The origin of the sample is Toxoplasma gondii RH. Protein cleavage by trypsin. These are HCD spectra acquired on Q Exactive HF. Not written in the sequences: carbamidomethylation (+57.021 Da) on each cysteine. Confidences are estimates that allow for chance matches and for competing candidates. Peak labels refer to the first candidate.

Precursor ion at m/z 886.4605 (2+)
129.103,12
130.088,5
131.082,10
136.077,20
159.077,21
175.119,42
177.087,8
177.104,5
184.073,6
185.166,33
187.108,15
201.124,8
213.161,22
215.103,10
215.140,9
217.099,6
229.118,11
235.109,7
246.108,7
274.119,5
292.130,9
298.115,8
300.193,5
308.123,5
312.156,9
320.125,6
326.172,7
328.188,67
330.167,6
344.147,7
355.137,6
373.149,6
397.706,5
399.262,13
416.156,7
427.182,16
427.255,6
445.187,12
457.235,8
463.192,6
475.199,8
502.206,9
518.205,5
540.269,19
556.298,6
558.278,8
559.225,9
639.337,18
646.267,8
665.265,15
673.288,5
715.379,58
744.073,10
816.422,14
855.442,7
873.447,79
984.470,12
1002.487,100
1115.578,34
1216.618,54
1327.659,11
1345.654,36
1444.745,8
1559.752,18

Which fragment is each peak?
131.082 = GT-CO internal, 159.077 = GT internal, 175.119 = y1, 185.166 = a2, 187.108 = DV-CO internal, 201.124 = LD-CO internal, 213.161 = b2, 215.103 = DV internal, 215.140 = TI internal, 229.118 = LD internal, 300.193 = a3, 312.156 = VET-H2O internal, 328.188 = b3, 330.167 = VET internal, 344.147 = DVE internal, 399.262 = a4, 427.255 = b4, 556.298 = b5, 639.337 = b6-H2O, 715.379 = y6, 816.422 = y7, 855.442 = y8-H2O, 873.447 = y8, 984.470 = y9-H2O, 1002.487 = y9, 1115.578 = y10, 1216.618 = y11, 1327.659 = y12-H2O, 1345.654 = y12, 1444.745 = y13, 1559.752 = y14

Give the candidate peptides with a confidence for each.
* VLDVETIEGTPSQLDR (prob. 99%)